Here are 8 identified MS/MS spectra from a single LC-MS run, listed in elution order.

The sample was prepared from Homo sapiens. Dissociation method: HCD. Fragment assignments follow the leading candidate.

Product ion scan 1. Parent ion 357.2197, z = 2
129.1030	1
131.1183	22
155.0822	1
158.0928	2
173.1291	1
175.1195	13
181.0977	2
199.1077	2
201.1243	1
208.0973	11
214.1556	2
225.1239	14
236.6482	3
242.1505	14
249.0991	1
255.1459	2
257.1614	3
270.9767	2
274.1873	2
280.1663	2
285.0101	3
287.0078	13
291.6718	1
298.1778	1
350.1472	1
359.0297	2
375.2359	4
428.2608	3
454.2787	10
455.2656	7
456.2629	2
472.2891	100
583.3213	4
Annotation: y(4)+ (472.2891) | b(2)-NH3+ (225.1239) | b(2)+ (242.1505) | y(1)+ (175.1195) | y(4)-H2O+ (454.2787) | y(4)-NH3+ (455.2656) | y(3)+ (375.2359) | y(5)-NH3+ (583.3213) | y(4)++ (236.6482) | y(2)-NH3+ (257.1614) | y(2)+ (274.1873) | internal-PT-H2O (181.0977) | internal-PTV-H2O (280.1663) | a(2)+ (214.1556) | y(1)-NH3+ (158.0928) | internal-PT (199.1077) | y(5)-H2O++ (291.6718) | internal-TV (201.1243) | internal-TV-CO (173.1291) | internal-PTV (298.1778)
Peptide: LQPTVR (good, 95%)
Precursor mass error: +2.3 ppm

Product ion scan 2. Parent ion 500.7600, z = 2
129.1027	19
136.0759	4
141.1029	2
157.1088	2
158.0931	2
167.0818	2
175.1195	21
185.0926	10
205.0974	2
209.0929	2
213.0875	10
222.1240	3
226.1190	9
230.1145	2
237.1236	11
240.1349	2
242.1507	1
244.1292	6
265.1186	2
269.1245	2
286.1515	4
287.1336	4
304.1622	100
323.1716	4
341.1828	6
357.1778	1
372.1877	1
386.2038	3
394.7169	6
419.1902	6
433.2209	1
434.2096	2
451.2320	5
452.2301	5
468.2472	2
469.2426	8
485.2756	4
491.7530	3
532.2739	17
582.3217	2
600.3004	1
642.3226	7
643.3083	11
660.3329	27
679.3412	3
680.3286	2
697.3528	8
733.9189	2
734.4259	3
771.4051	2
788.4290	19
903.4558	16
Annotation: y(2)+ (304.1622) | y(5)+ (660.3329) | y(1)+ (175.1195) | y(6)+ (788.4290) | y(4)+ (532.2739) | y(7)+ (903.4558) | y(5)-NH3+ (643.3083) | b(2)+ (213.0875) | a(2)+ (185.0926) | b(4)-H2O++ (226.1190) | b(4)+ (469.2426) | b(6)+ (697.3528) | y(5)-H2O+ (642.3226) | y(3)+ (419.1902) | y(6)++ (394.7169) | b(3)+ (341.1828) | internal-DK (244.1292) | y(7)++ (452.2301) | b(4)-H2O+ (451.2320) | y(2)-H2O+ (286.1515) | b(3)-H2O+ (323.1716) | internal-DKQL (485.2756) | y(2)-NH3+ (287.1336) | y(6)-NH3++ (386.2038) | parent-H2O++ (491.7530) | b(6)-H2O+ (679.3412) | b(6)-NH3+ (680.3286) | b(5)+ (582.3217) | y(1)-NH3+ (158.0931) | y(1)-H2O+ (157.1088) | y(6)-NH3+ (771.4051) | internal-QL (242.1507) | internal-QLD (357.1778) | internal-DKQ (372.1877)
Peptide: PDKQLDER (firm, 99%)
Precursor mass error: +6.9 ppm; Taxon: Homo sapiens

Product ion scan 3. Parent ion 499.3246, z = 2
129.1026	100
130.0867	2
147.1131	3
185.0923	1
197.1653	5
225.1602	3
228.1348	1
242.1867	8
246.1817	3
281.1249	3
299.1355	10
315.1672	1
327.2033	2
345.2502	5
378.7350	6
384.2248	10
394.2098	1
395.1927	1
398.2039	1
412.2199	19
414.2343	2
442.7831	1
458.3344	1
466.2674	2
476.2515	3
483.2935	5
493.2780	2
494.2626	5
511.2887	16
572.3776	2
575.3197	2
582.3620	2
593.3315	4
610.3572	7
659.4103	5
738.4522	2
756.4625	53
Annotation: y(1)-H2O+ (129.1026) | y(7)+ (756.4625) | internal-PSNI (412.2199) | internal-PSNIV (511.2887) | internal-PSN (299.1355) | b(2)+ (242.1867) | internal-PSNIVV (610.3572) | y(7)++ (378.7350) | y(3)+ (345.2502) | y(6)+ (659.4103) | y(1)+ (147.1131) | internal-PSN-H2O (281.1249) | y(2)+ (246.1817) | b(2)-NH3+ (225.1602) | y(7)-H2O+ (738.4522) | b(6)++ (327.2033) | y(5)+ (572.3776) | y(1)-NH3+ (130.0867) | internal-SNIV (414.2343) | y(4)+ (458.3344) | y(8)++ (442.7831) | internal-SNI (315.1672)
Peptide: LKPSNIVVK (firm, 99%)
Precursor mass error: +1.5 ppm

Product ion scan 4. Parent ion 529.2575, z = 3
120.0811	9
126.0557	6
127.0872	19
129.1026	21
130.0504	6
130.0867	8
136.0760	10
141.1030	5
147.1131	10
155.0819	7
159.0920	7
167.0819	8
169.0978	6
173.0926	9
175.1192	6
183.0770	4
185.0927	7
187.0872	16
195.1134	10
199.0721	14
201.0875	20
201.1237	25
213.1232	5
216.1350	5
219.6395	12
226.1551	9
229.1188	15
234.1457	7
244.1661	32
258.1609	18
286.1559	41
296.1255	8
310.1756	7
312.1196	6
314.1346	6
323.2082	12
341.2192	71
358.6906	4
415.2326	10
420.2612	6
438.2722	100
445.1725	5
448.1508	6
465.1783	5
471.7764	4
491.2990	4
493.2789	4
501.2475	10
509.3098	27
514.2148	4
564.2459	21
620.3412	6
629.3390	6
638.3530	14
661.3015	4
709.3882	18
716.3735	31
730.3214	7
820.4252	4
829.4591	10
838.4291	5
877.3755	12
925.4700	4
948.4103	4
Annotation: y(4)+ (438.2722) | y(3)+ (341.2192) | b(2)+ (286.1559) | y(2)+ (244.1661) | y(5)+ (509.3098) | b(4)+ (564.2459) | y(1)-H2O+ (129.1026) | internal-EA (201.0875) | y(7)+ (709.3882) | a(2)+ (258.1609) | y(6)+ (638.3530) | y(3)-H2O+ (323.2082) | y(4)++ (219.6395) | b(7)+ (877.3755) | y(1)+ (147.1131) | imm. Y (136.0760) | internal-PP (195.1134) | y(2)-H2O+ (226.1551) | internal-EA-CO (173.0926) | y(1)-NH3+ (130.0867) | internal-PS-H2O (167.0819) | internal-PSE-H2O (296.1255) | imm. W (159.0920) | internal-PS (185.0927) | b(6)-H2O+ (730.3214) | internal-PSE (314.1346) | y(4)-H2O+ (420.2612) | y(6)-H2O+ (620.3412) | internal-AP (169.0978) | y(8)+ (838.4291) | internal-WYD (465.1783) | internal-AP-CO (141.1030) | y(8)-H2O+ (820.4252) | internal-EA-H2O (183.0770) | internal-PSEAE (514.2148) | b(5)+ (661.3015) | y(9)+ (925.4700) | b(8)+ (948.4103)
Peptide: VWYDPSEAEAPPPK (firm, 99%)
Precursor mass error: +2.9 ppm; Taxon: Homo sapiens

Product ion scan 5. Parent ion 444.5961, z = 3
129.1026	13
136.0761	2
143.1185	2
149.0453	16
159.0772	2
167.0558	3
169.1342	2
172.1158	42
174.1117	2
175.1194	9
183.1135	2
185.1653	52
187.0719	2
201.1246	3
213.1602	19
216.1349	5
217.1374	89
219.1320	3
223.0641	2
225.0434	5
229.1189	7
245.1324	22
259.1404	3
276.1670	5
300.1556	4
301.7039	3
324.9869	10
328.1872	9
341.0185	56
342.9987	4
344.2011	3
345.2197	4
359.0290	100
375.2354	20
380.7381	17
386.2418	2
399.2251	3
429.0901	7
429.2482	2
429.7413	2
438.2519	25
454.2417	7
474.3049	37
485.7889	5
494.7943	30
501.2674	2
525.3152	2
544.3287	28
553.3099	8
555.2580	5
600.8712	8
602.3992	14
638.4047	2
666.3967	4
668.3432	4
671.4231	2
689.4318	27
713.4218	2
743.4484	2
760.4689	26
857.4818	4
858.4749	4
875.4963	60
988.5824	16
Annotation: a(2)+ (217.1374) | y(8)+ (875.4963) | internal-LV-CO (185.1653) | y(4)+ (474.3049) | y(9)++ (494.7943) | y(10)++ (544.3287) | y(6)+ (689.4318) | y(7)+ (760.4689) | y(8)++ (438.2519) | b(2)+ (245.1324) | internal-LV (213.1602) | y(7)++ (380.7381) | y(9)+ (988.5824) | y(5)+ (602.3992) | internal-VID (328.1872) | y(11)++ (600.8712) | internal-ID (229.1189) | internal-SK (216.1349) | y(9)-H2O++ (485.7889) | internal-IDA (300.1556) | b(8)+ (858.4749) | y(6)++ (345.2197) | y(8)-H2O+ (857.4818) | internal-IS (201.1246) | internal-VIDA (399.2251) | y(5)++ (301.7039) | b(3)+ (344.2011) | y(6)-H2O+ (671.4231) | internal-AS (159.0772) | b(8)++ (429.7413) | internal-DA (187.0719) | y(7)-NH3+ (743.4484) | internal-IS-H2O (183.1135) | y(8)-H2O++ (429.2482)
Peptide: MLVIDASKRISV (firm, 99%)
Precursor mass error: +1.7 ppm; Taxon: Homo sapiens

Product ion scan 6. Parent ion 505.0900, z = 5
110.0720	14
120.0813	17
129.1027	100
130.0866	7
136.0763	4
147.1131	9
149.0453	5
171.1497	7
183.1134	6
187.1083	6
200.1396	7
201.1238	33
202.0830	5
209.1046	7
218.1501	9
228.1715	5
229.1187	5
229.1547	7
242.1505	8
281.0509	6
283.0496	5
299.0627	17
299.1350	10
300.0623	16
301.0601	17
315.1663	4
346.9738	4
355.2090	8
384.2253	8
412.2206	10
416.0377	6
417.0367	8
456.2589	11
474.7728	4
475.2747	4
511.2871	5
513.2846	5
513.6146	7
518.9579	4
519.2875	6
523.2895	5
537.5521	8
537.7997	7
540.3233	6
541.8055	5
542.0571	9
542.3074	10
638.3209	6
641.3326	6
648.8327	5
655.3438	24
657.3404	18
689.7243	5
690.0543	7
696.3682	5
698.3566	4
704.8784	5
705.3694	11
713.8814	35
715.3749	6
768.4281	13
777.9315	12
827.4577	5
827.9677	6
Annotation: a(1)+ (129.1027) | y(12)++ (713.8814) | y(2)-NH3+ (201.1238) | y(11)++ (657.3404) | imm. F (120.0813) | imm. H (110.0720) | y(13)++ (777.9315) | y(4)+ (456.2589) | y(12)-NH3++ (705.3694) | y(1)+ (147.1131) | y(2)+ (218.1501) | y(3)+ (355.2090) | internal-HA (209.1046) | y(2)-H2O+ (200.1396) | y(1)-NH3+ (130.0866) | y(13)+++ M+1 (519.2875) | b(5)-NH3+ (638.3209) | y(12)-H2O++ (704.8784) | y(11)-NH3++ (648.8327) | y(6)+ (698.3566) | y(13)+++ (518.9579)
Peptide: (+43.01)-LERNVAIKKLSRPFQNQTHAK (good, 90%)
Precursor mass error: +3.9 ppm; Taxon: Homo sapiens

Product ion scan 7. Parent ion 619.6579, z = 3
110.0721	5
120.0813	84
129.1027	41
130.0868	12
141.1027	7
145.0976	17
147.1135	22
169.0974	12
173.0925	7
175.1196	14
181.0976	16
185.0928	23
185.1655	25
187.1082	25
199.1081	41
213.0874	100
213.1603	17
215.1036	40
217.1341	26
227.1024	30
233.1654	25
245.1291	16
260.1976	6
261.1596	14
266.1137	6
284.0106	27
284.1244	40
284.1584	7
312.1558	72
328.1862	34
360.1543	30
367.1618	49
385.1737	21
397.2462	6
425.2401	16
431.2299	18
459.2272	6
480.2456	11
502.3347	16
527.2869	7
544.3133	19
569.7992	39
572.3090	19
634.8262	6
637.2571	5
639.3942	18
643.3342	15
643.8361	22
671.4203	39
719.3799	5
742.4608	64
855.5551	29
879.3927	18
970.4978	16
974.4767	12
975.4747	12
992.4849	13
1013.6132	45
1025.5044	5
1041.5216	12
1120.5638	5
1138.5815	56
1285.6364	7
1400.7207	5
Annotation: imm. F (120.0813) | internal-PDV (312.1558) | y(10)+ (1138.5815) | y(1)-H2O+ (129.1027) | internal-PAD (284.1244) | y(10)++ (569.7992) | internal-DVL (328.1862) | b(3)+ (360.1543) | a(2)+ (217.1341) | y(11)++ M+1 (643.8361) | y(1)+ (147.1135) | a(5)+ (544.3133) | b(5)+ (572.3090) | y(5)+ (639.3942) | a(4)+ (431.2299) | internal-PDVL (425.2401) | y(8)+ (970.4978) | b(2)+ (245.1291) | y(4)+ (502.3347) | y(11)++ (643.3342) | y(1)-NH3+ (130.0868) | y(9)+ (1041.5216) | y(11)+ (1285.6364) | y(2)+ (260.1976) | b(4)+ (459.2272) | y(11)-NH3++ (634.8262) | y(10)-H2O+ (1120.5638) | imm. H (110.0721) | b(6)+ (719.3799) | internal-PADSEH (637.2571)
Peptide: FPDVLFPADSEHNKLK (firm, 99%)
Precursor mass error: +2.7 ppm; Taxon: Homo sapiens

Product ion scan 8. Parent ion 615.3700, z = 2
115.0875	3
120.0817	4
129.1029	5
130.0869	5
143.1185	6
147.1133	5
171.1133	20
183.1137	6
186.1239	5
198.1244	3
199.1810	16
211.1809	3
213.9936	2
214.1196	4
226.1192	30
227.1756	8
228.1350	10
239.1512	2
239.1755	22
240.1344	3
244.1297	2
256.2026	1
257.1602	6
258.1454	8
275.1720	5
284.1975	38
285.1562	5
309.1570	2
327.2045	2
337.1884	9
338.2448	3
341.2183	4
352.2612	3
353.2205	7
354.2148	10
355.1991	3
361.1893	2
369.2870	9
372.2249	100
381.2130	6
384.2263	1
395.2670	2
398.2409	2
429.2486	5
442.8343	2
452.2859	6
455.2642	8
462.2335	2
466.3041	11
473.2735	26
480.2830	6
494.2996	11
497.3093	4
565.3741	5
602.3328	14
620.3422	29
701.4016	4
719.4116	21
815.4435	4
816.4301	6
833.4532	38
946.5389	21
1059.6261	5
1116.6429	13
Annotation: y(3)+ (372.2249) | b(3)+ (284.1975) | y(7)+ (833.4532) | internal-PQ (226.1192) | y(5)+ (620.3422) | y(4)+ (473.2735) | y(8)+ (946.5389) | y(6)+ (719.4116) | b(2)+ (171.1133) | internal-LL-CO (199.1810) | y(5)-H2O+ (602.3328) | y(10)+ (1116.6429) | b(5)-NH3+ (494.2996) | internal-LN (228.1350) | y(3)-H2O+ (354.2148) | y(2)-NH3+ (258.1454) | internal-LL (227.1756) | y(4)-H2O+ (455.2642) | y(7)-NH3+ (816.4301) | a(2)+ (143.1185) | y(2)-H2O+ (257.1602) | y(2)+ (275.1720) | y(1)+ (147.1133) | y(1)-H2O+ (129.1029) | internal-NV-CO (186.1239) | y(9)+ (1059.6261) | y(1)-NH3+ (130.0869) | y(6)-H2O+ (701.4016) | y(7)-H2O+ (815.4435) | internal-LLN (341.2183) | internal-NV (214.1196) | imm. F (120.0817) | y(3)-NH3+ (355.1991) | internal-PQ-CO (198.1244) | internal-GLLN (398.2409) | internal-NVFT (462.2335) | internal-LNV (327.2045) | internal-NVF (361.1893) | a(3)+ (256.2026)
Peptide: IGLLNVFTPQK (firm, 99%)
Precursor mass error: +6.1 ppm; Taxon: Homo sapiens